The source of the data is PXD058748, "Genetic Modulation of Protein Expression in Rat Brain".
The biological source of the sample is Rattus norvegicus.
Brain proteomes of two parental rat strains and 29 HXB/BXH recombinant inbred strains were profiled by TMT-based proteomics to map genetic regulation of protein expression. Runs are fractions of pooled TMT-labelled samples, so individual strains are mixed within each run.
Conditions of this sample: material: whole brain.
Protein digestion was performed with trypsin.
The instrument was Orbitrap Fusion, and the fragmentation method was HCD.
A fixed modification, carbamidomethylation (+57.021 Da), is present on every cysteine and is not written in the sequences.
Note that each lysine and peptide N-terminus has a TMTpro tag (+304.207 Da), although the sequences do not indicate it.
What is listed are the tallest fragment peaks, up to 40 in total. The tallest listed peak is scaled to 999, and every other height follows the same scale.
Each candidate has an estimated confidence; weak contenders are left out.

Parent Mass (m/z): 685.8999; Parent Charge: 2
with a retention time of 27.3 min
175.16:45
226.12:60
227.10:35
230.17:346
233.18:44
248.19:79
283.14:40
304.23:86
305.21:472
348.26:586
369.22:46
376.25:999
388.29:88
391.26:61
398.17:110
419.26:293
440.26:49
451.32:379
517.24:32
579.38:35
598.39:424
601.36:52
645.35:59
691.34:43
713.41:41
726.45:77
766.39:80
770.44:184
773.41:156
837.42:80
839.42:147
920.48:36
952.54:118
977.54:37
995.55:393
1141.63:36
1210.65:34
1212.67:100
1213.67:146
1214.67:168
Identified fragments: 376.25 b1+, 348.26 a1+, 305.21 tag ion, 598.39 y2+, 995.55 y6+, 451.32 y1+, 770.44 y4+, 773.41 b5+, 398.17 int. PQGD, 226.12 int. PQ, 601.36 b3+, 713.41 y3+, 283.14 int. PQG, 977.54 y6-H2O+, 920.48 b6+
Possible sequences:
#1 APQGDFK (0.98)
Share of listed intensity explained: 63%; Bonds covered: 5 of 6; From protein: MICOS complex subunit Mic25 (Chchd6, D4A7N1); Taxon: Rattus norvegicus; Neutral mass: 1369.785 Da